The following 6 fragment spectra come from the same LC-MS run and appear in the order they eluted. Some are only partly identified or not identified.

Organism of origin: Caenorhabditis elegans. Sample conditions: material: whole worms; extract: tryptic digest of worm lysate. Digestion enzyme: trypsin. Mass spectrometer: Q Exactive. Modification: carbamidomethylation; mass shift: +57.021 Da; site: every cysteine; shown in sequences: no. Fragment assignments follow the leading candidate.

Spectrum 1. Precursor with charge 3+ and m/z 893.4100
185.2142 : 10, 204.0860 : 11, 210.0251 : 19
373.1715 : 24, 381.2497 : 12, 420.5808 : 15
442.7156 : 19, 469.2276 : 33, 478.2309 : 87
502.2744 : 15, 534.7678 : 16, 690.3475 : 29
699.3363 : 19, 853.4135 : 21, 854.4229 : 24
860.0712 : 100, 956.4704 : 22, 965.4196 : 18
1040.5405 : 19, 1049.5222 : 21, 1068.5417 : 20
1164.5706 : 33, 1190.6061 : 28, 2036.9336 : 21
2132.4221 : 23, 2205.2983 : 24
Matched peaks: b8++ (442.72), b9-H2O++ (469.23), b9++ (478.23), b10++ (534.77), b13-H2O++ (690.35), b10 (1068.54)
Best match: HRSTVESSAILESVEEESADSHMF at M+1
Certainty: 0.60
Alternatives: none
Observed mass: 2677.208 Da (M+1 peak)

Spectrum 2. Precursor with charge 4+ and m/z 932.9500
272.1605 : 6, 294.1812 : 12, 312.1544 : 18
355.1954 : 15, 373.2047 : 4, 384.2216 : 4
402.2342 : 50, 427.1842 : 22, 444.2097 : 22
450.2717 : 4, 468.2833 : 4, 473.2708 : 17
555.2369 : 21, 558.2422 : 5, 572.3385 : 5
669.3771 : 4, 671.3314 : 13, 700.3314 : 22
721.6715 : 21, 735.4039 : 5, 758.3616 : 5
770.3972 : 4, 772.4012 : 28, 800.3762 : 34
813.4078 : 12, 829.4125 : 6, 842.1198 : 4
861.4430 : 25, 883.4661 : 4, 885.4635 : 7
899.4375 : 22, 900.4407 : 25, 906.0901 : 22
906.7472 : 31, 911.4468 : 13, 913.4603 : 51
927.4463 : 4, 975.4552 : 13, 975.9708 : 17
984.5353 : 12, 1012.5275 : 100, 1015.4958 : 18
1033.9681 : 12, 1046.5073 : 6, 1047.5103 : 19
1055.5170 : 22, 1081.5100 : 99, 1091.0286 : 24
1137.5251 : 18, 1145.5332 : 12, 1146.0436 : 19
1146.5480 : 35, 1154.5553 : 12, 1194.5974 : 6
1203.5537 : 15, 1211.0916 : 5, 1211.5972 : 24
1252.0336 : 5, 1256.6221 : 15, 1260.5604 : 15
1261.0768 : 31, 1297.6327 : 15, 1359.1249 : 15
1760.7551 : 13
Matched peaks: internal-PVD (312.15), internal-VAPS (355.20), y4-H2O (384.22), y4 (402.23), internal-PVDD (427.18), y5 (473.27), internal-PVDDQ (555.24), b4 (558.24), y6 (572.34), b5 (671.33), y7 (735.40), b6 (800.38), y14++ (829.41), a7 (885.46), y23+++ (906.09), b7 (913.46), y16++ (975.46), a8 (984.54), b8 (1012.53), y18++ (1081.51), y19++ (1145.53), y19++ 13C (1146.04), y19++ 13C2 (1146.55), y21-NH3++ (1252.03), y21++ (1260.56), b22++ (1359.12)
Best match: LCFHLELVPVDDQPDEYDFRVEEFYVAPSAK at M+1
Certainty: 0.99
Alternatives: none
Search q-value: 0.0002
Observed mass: 3727.771 Da (M+1 peak)

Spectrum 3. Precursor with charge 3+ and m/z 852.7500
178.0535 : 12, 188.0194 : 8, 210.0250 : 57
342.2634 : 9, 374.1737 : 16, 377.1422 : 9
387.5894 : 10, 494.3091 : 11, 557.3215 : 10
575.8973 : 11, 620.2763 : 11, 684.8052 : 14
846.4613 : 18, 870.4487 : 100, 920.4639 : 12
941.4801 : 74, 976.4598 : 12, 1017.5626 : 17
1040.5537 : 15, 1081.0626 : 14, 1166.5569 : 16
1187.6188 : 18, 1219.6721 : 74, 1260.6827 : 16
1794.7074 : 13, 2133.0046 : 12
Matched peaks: b11++ (684.81), y7 (870.45), y8 (941.48), y9 (1040.55), y10 (1187.62)
Best match: GWNYHQGPEWLFVAGYYLQAR at M+1
Certainty: 0.60
Alternatives: none
Observed mass: 2555.228 Da (M+1 peak)

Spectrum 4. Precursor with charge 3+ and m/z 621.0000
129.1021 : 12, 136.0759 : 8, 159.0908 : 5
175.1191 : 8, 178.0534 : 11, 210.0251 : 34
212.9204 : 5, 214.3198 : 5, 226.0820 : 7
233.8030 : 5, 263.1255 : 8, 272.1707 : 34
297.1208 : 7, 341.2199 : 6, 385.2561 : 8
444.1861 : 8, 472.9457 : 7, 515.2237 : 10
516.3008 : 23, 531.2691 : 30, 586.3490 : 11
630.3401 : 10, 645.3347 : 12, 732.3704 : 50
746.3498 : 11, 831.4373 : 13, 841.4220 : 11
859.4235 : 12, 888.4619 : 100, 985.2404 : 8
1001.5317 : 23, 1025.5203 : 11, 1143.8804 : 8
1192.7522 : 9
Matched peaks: y1 (175.12), b2-H2O (226.08), y2 (272.17), b3-H2O (297.12), internal-NLI (341.22), y3 (385.26), b4-H2O (444.19), b5-H2O (515.22), y4 (516.30), y5 (645.33), y6 (732.37), b7 (746.35), y7 (831.44), b8-H2O (841.42), b8 (859.42), y8 (888.46), y9 (1001.53)
Best match: ENAFAVNLIGVSEMLPR at M+1
Certainty: 0.99
Alternatives: none
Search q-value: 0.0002
Observed mass: 1859.978 Da (M+1 peak)

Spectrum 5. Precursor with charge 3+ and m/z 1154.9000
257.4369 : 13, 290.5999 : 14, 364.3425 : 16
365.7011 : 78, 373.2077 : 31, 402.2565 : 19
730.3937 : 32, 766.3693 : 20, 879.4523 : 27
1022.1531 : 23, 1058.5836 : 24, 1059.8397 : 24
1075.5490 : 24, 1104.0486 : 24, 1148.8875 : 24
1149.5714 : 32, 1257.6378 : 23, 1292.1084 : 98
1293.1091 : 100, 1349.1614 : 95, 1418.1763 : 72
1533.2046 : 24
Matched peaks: y6++ (365.70), y3 (402.26), y6 (730.39), b7 (766.37), b8 (879.45), y20++ (1104.05), p-NH3+++ (1148.89), y23++ (1292.11)
Best match: VGLETEHIFNDEFFGELNGVANALDNVDARR at M+1
Certainty: 0.60
Alternatives: none
Observed mass: 3461.678 Da (M+1 peak)

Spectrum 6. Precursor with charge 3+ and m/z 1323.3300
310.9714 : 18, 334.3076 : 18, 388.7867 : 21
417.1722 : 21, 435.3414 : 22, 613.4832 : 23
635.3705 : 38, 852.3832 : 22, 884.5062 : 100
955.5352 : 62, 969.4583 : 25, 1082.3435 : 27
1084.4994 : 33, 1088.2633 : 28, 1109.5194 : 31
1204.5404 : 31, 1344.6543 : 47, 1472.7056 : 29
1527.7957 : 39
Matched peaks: b8-H2O (852.38), y8 (884.51), y9 (955.54), b9 (969.46), b10 (1084.50), b12 (1344.65), b14 (1472.71)
Best match: AGFTHNLEVDFIGAPDPTATWTVGDSGAALAPELLVDAK at M+1
Certainty: 0.60
Alternatives: none
Observed mass: 3966.968 Da (M+1 peak)